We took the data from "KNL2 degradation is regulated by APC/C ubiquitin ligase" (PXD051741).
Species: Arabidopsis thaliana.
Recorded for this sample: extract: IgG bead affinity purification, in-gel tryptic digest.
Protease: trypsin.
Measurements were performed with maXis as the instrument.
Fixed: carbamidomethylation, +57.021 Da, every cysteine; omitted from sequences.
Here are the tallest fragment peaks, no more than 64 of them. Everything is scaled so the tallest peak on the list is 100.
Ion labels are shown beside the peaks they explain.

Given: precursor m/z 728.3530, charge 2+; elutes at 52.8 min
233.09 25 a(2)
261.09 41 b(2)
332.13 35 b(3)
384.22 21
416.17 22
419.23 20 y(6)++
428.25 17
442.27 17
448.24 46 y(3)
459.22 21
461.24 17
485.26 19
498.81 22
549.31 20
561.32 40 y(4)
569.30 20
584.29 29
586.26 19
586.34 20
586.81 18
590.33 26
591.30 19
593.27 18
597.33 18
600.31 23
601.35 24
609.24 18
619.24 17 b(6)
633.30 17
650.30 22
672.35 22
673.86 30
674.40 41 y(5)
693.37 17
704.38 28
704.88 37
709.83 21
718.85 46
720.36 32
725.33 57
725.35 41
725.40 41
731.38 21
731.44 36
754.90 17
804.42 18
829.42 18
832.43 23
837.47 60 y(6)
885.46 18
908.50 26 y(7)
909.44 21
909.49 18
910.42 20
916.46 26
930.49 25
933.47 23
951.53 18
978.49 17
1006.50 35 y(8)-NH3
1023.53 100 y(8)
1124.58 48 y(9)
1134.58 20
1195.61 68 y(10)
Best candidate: MEATDAYLLCLR, 0.99
Chemical formula: C62H102N16O20S2 | Error: +1.1 ppm | Bond coverage: 8 of 11 | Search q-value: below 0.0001 | Residues the ladder does not order: M1-E2, C10-R12